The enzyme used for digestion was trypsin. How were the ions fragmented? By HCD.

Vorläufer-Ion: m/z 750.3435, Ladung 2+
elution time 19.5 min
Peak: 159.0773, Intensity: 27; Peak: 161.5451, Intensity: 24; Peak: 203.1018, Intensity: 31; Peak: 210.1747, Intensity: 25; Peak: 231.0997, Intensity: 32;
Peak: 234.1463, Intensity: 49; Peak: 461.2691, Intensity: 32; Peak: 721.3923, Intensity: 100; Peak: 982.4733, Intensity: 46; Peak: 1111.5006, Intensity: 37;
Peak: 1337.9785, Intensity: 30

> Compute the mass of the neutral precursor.
1498.672 Da, i.e. (m/z − 1.00728) × 2.

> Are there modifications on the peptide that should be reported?
Yes: carbamidomethylation on C7.

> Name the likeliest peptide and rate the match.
{"SATEETC[+57.0215]PYNISK": "99%"}

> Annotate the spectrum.
159.0773: b2 | 203.1018: internal-TE-CO | 231.0997: internal-TE | 234.1463: y2 | 721.3923: y6 | 982.4733: y8

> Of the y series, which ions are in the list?
y2, y6 and y8.